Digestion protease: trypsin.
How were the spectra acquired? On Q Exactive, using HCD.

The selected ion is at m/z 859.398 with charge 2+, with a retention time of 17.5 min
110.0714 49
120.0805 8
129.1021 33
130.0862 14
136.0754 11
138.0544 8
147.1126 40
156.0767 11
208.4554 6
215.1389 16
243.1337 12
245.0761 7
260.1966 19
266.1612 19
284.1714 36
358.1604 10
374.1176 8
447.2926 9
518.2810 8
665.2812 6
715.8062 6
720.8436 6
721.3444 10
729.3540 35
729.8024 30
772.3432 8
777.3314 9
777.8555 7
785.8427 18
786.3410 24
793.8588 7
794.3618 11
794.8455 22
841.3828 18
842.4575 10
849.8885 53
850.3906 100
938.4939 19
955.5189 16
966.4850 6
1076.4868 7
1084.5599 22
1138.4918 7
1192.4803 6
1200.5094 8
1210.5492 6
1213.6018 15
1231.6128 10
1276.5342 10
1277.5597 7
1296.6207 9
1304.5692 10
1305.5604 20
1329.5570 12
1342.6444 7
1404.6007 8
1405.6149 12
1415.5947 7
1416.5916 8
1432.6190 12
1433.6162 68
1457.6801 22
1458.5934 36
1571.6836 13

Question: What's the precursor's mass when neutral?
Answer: 1716.781 Da, obtained as 2 × (m/z − 1.00728).

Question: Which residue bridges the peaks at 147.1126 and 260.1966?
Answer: Subtraction gives 113.0840, which matches the residue mass of leucine or isoleucine (L/I) (113.0841).

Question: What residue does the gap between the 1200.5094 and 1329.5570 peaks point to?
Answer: Observed difference: 129.0476. Matching residue: glutamate (E). Residue mass: 129.0426.

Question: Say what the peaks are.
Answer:
- y1, 147.1126
- y2, 260.1966
- y4, 518.2810
- y7, 966.4850
- y9, 1210.5492
- b9, 1200.5094
- b10, 1329.5570
- b10²⁺, 665.2812
- b11, 1458.5934
- b11²⁺, 729.8024
- b12, 1571.6836
- b12²⁺, 786.3410
- y1-H2O, 129.1021
- y1-NH3, 130.0862
- b12-H2O²⁺, 777.3314
- p-H2O²⁺, 850.3906
- imm. Y, 136.0754

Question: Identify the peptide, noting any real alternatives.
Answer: YSQ(+0.98)KEDRYEEEIK 95%

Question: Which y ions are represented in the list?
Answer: y1, y2, y4, y7 and y9.